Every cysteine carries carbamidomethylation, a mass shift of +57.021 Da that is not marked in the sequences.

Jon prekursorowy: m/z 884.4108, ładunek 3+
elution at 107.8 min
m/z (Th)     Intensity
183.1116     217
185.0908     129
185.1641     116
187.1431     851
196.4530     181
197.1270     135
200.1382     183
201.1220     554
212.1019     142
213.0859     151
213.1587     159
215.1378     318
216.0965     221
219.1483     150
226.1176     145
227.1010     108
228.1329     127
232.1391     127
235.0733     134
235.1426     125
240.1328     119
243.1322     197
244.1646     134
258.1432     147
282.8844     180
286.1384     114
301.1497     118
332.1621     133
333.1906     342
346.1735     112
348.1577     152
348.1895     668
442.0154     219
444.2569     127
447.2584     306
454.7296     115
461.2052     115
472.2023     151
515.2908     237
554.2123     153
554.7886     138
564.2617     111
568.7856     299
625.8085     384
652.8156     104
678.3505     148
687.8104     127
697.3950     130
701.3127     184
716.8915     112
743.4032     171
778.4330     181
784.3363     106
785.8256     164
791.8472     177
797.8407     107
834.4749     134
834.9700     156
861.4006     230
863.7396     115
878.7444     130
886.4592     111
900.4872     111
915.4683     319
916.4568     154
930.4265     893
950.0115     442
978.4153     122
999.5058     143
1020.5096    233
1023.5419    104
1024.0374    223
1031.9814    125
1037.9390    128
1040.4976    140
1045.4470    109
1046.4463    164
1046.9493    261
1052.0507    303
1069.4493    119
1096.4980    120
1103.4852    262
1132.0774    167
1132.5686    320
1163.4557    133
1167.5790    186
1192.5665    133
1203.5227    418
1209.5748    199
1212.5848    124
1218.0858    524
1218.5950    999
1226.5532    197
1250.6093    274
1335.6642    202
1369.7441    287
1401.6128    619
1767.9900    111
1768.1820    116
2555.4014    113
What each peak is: 333.1906: y2 +WK, 930.4265: y7, 1045.4470: y8 +D, 1203.5227: y10 +GT, 1401.6128: y12 +PT, 701.3127: y12^2+, 1046.4463: y18^2+, 201.1220: b2 +SI, 348.1895: b3 +F, 447.2584: b4 +V, 697.3950: b6 +LH, 999.5058: b9 +ACA, 568.7856: b10^2+ +H, 1250.6093: b11 +N, 625.8085: b11^2+, 861.4006: b16^2+, 1037.9390: y18-17^2+, 183.1116: b2-18, 878.7444: p-17^3+, 472.2023: int PTGTD, 1046.9493: y18^2+ M+1
Call: SIFVLHACAHNPTGTDPNQEEWK (prob. 99%)
Explained intensity: 31%
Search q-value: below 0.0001
Source protein: Aspartate aminotransferase (GOT1, A0A671WT87)
Protein positions: 186-208
Precursor neutral mass: 2650.211 Da
Order taken from the database: S1-I2, A7-A9, P12-T13, G14-T15, P17-E21, W22-K23

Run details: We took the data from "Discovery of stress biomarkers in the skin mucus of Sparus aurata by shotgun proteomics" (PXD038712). The sample originates from Sparus aurata. Sample details: material: skin mucus; treatment: hypoxia. The enzyme used for digestion was trypsin. These spectra were measured on Q Exactive.